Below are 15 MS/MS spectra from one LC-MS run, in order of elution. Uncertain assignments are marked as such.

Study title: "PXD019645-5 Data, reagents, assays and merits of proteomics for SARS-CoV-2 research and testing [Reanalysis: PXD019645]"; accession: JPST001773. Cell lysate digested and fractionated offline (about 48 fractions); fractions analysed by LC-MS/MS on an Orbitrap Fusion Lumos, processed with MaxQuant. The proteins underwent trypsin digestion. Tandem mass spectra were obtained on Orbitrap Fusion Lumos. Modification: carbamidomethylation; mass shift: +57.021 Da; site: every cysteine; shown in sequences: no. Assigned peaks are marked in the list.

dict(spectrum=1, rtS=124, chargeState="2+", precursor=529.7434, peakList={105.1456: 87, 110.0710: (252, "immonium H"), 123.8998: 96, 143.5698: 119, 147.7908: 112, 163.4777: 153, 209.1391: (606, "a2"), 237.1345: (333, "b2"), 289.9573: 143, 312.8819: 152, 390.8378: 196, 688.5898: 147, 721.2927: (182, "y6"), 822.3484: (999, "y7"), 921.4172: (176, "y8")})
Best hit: HVTQSGCNR
Confidence: strong
Close rivals: none

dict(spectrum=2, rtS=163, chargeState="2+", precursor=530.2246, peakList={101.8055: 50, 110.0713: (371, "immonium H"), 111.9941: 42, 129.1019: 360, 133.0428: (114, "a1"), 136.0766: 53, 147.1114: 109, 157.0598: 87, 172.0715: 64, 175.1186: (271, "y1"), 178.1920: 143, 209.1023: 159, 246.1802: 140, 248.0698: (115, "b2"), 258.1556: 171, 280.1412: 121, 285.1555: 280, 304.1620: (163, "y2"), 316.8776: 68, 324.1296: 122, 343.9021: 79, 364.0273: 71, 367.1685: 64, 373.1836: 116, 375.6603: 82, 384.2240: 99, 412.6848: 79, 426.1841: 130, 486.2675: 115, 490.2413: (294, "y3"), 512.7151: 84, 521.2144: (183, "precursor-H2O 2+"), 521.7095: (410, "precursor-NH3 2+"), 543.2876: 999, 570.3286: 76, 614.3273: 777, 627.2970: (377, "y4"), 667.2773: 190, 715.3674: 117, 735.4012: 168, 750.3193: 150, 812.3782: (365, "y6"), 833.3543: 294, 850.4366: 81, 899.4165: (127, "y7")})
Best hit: CSGQHWER
Confidence: very strong
Close rivals: none

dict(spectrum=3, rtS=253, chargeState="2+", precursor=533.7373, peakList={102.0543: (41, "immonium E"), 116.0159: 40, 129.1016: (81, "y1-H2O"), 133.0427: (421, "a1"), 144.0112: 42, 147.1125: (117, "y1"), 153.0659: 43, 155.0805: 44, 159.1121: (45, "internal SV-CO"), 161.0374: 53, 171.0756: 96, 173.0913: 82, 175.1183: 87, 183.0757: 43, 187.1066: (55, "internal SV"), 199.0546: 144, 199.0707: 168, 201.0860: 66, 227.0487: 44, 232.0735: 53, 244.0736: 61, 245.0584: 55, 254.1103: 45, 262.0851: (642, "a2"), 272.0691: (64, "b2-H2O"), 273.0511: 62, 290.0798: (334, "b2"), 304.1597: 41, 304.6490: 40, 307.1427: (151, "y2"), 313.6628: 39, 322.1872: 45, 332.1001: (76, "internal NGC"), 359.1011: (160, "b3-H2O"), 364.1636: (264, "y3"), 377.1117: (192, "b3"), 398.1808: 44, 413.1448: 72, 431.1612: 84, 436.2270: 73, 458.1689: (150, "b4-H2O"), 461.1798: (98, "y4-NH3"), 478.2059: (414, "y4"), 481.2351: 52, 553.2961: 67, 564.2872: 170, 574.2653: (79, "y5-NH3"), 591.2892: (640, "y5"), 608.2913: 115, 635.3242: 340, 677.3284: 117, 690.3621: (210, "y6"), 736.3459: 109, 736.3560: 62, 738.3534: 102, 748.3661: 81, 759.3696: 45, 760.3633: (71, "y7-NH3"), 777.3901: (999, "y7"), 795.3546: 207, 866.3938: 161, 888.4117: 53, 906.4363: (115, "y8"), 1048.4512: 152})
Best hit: CESVINGCK
Confidence: very strong
Close rivals: none

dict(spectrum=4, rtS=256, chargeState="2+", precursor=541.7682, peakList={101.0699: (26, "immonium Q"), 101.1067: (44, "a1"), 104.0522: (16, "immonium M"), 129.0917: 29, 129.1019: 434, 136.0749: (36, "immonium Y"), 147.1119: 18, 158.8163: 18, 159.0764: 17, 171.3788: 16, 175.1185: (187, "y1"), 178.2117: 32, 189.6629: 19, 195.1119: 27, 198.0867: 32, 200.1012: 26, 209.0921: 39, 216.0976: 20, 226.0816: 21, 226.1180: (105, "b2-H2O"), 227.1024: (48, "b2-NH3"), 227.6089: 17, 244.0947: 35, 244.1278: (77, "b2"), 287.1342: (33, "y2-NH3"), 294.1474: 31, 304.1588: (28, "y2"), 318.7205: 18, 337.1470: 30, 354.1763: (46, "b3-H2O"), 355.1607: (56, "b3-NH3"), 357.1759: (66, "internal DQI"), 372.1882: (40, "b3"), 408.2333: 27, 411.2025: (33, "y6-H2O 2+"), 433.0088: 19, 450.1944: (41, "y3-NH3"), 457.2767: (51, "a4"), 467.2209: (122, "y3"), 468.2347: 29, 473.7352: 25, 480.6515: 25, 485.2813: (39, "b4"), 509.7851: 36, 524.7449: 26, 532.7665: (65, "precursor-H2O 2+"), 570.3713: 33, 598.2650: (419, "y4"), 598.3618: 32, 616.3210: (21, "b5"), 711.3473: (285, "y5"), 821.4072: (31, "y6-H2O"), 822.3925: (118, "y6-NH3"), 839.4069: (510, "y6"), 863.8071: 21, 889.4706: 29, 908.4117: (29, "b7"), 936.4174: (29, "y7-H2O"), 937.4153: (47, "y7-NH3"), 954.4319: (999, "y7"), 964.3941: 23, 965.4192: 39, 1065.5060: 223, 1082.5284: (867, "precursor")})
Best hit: KDQIMYER
Confidence: very strong
Close rivals: none

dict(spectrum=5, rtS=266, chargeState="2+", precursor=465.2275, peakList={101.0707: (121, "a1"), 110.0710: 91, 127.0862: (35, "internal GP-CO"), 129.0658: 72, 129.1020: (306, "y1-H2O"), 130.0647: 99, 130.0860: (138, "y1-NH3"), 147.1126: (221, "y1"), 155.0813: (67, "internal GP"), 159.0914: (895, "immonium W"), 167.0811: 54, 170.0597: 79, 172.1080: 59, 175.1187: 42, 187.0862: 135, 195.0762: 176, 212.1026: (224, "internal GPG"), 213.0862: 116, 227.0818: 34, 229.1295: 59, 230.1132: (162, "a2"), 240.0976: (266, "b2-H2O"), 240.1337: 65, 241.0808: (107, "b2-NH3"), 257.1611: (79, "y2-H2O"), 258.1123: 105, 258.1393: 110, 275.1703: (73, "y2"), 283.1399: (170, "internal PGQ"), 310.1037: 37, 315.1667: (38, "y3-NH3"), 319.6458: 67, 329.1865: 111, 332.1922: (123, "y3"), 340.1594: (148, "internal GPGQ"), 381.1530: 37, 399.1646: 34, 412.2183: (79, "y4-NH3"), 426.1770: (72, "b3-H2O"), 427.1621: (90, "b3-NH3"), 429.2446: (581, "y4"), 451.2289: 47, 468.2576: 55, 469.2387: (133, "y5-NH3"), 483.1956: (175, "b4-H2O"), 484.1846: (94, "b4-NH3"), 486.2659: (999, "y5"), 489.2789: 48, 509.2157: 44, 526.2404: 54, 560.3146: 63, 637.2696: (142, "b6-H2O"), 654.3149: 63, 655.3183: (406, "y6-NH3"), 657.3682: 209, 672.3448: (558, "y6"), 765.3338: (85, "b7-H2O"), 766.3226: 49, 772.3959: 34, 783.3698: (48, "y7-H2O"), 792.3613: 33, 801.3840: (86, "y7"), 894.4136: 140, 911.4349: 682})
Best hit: QEWGPGQK
Confidence: very strong
Close rivals: none

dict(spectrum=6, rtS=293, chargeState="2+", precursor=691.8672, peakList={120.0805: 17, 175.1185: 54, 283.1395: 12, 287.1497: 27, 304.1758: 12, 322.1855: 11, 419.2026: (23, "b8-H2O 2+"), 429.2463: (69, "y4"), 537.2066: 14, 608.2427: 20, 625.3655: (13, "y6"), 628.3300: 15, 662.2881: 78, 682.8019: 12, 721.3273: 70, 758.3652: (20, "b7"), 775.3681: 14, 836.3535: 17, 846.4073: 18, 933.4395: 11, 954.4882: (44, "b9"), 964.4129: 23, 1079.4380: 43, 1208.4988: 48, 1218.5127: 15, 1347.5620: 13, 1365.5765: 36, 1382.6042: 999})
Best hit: KGQDSIEPVPGQK
Confidence: weak
Close rivals: none

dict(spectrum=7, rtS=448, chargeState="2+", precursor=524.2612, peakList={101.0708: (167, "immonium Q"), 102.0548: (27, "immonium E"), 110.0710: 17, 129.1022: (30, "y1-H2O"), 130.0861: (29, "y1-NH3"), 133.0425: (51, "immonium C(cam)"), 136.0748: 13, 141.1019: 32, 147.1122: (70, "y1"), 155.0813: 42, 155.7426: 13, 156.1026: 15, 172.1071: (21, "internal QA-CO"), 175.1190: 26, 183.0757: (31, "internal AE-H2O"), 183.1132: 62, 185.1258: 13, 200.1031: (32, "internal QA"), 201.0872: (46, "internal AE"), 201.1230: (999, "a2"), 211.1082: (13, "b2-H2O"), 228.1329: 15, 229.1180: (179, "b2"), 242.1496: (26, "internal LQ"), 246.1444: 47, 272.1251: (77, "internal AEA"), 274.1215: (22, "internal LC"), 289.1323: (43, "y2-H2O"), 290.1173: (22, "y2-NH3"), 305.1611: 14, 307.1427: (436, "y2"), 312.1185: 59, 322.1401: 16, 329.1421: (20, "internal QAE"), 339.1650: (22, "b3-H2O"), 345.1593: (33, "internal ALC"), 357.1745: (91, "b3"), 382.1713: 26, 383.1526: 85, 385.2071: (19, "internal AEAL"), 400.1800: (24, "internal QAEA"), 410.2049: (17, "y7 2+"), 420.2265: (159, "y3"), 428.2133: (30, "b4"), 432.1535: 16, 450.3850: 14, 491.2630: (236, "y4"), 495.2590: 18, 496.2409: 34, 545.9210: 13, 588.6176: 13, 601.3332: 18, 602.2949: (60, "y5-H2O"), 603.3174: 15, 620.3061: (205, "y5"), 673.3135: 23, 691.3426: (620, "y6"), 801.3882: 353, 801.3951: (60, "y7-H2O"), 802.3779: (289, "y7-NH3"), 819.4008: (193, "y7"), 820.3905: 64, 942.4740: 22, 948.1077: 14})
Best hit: DLQAEALCK
Confidence: very strong
Close rivals: none

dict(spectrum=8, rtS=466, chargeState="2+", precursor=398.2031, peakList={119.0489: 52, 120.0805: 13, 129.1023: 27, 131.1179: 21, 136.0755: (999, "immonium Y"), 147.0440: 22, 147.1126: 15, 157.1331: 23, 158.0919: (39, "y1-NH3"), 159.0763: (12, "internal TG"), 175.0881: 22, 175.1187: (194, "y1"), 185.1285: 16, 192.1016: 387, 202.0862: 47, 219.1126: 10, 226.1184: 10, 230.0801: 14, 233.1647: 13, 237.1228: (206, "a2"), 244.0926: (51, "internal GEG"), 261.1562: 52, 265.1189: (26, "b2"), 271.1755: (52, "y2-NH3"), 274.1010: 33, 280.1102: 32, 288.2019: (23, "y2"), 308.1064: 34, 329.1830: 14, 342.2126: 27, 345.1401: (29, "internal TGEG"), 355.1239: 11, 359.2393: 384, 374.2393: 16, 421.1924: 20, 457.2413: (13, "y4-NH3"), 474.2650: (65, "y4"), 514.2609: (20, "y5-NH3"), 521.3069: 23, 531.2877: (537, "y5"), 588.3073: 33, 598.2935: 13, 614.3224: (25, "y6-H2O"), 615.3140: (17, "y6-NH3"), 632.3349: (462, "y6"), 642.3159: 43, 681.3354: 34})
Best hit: YTGEGLR
Confidence: very strong
Close rivals: none

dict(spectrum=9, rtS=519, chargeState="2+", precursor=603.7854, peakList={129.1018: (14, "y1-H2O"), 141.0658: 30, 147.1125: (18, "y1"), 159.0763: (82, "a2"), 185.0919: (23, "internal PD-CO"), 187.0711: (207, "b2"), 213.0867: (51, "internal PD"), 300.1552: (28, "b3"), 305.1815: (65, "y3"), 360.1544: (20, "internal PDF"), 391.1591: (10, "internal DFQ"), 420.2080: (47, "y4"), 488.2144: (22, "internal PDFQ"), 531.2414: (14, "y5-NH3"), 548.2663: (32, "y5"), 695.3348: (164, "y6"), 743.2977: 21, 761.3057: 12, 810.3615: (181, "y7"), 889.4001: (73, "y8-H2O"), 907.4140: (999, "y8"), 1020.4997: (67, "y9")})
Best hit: GELPDFQDGTK
Confidence: very strong
Close rivals: none

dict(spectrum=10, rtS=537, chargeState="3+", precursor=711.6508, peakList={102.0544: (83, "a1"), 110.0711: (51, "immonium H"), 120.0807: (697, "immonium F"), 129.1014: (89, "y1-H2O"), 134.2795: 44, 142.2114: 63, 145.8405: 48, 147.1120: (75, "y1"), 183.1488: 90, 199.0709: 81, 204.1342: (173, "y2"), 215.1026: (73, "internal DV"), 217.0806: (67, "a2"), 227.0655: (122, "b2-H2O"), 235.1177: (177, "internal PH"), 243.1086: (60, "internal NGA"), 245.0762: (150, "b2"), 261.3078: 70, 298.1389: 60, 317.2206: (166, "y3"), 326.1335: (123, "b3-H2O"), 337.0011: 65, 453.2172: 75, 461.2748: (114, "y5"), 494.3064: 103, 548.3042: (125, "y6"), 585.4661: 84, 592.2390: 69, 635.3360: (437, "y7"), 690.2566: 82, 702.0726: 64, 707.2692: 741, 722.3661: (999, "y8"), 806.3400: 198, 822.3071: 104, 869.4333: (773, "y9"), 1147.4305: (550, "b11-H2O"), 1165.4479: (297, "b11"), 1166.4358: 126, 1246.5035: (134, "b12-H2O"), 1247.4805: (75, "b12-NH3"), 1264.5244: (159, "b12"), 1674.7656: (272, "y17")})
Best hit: EDVDPHNGADDVFSSSGSLGK
Confidence: very strong
Close rivals: none

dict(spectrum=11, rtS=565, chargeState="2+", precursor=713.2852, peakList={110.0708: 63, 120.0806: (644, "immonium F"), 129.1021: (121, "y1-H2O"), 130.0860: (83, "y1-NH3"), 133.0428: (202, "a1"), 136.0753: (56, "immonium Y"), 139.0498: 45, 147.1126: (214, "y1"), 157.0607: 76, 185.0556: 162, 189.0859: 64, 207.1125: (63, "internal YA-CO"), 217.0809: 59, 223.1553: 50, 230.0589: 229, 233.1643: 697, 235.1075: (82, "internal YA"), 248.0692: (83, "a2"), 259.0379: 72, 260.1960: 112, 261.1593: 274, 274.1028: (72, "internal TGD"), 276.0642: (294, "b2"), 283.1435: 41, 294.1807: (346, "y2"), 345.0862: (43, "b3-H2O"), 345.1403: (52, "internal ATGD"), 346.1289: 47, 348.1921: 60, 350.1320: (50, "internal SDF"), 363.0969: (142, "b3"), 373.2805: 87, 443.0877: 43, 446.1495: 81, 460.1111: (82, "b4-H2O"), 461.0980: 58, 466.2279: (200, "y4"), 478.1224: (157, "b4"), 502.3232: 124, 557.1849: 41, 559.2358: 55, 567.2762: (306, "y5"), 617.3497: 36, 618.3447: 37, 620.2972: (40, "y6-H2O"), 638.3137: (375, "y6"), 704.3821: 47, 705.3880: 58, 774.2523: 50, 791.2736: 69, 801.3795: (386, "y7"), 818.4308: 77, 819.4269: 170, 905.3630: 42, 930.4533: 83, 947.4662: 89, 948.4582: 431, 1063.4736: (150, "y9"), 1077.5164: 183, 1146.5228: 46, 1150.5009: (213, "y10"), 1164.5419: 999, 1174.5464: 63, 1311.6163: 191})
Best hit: CDSDFYATGDFK
Confidence: very strong
Close rivals: none

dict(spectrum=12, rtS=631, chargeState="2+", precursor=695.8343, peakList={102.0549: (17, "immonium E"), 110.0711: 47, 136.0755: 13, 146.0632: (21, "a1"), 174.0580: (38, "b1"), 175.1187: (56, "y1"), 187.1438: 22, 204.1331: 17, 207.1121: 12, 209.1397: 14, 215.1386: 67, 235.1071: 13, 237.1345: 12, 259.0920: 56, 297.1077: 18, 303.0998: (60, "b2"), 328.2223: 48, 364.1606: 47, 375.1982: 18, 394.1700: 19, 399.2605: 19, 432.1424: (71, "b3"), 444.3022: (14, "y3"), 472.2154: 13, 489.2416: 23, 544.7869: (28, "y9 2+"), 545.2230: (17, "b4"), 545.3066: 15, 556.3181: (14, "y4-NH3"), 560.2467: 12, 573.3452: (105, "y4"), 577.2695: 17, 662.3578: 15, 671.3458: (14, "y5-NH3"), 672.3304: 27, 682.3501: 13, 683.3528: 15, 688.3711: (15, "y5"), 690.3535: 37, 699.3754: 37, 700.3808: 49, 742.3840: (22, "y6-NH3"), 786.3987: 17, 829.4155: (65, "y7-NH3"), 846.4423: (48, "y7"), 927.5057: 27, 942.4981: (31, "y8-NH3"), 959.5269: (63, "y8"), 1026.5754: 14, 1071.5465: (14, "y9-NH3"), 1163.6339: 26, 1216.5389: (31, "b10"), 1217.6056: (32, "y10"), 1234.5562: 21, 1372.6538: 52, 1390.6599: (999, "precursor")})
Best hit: [+42.0106]-MEELSADEIRR
Confidence: very strong
Close rivals: none

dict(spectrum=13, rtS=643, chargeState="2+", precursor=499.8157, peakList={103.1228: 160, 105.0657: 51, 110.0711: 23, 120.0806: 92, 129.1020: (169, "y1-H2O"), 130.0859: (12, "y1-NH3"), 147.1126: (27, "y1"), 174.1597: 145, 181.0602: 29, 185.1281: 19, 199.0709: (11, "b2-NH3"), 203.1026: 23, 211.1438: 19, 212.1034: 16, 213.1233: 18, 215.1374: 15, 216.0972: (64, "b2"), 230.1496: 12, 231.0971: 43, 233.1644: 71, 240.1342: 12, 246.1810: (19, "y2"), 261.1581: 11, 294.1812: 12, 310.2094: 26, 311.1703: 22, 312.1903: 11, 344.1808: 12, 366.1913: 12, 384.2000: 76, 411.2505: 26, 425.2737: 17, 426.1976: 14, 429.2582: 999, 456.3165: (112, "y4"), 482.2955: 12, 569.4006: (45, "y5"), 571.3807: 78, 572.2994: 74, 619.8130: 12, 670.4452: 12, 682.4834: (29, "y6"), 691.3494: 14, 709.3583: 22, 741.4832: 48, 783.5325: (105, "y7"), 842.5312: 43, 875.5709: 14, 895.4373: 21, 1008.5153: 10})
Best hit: SQTILPLVK
Confidence: strong
Close rivals: none

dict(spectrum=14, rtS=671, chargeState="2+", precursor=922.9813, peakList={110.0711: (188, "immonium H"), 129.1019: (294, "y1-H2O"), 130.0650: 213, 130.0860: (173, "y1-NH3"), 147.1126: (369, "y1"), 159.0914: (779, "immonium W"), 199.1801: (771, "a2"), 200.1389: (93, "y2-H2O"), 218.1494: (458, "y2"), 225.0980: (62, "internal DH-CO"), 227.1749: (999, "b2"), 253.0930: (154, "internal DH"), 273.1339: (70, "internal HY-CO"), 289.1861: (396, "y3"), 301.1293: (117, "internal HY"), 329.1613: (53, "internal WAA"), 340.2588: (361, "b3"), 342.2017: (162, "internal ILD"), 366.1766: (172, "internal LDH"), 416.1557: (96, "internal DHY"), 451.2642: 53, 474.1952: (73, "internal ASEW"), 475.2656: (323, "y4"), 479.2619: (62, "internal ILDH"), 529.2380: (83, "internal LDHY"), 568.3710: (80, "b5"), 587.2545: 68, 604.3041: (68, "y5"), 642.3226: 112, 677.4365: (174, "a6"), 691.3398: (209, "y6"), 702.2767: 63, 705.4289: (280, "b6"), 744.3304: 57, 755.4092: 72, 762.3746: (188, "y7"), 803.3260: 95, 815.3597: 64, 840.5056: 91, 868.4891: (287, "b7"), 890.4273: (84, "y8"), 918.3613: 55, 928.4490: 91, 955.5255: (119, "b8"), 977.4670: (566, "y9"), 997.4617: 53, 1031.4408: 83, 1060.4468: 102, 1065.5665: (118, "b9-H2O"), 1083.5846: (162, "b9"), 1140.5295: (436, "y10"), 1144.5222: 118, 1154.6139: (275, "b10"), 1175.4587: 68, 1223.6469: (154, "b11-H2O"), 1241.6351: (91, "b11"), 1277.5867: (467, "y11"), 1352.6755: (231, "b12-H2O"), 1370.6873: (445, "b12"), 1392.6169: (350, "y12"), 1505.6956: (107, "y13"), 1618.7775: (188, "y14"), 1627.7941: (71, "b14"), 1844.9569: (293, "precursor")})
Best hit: LIILDHYSQASEWAAK
Confidence: very strong
Close rivals: none

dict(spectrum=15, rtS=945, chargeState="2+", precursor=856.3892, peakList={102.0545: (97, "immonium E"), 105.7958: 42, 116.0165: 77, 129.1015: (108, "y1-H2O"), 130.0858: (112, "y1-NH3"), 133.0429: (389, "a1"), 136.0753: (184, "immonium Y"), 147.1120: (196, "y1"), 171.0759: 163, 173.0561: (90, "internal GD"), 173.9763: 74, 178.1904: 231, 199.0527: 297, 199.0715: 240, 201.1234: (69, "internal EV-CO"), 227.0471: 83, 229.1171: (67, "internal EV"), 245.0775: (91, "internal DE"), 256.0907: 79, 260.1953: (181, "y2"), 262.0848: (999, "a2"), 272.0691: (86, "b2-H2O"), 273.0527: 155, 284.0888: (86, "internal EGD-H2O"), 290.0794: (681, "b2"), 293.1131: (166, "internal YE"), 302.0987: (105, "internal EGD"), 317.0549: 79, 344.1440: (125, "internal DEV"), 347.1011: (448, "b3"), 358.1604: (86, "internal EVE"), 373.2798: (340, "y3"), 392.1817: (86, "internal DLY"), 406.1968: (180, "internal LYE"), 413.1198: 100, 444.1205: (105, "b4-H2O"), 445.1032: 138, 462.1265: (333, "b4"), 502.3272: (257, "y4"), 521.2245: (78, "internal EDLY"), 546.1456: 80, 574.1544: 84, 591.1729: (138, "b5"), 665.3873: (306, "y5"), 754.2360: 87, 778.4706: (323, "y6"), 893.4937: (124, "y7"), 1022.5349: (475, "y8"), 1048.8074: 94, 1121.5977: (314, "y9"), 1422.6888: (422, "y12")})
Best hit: CEGDEVEDLYELLK
Confidence: very strong
Close rivals: none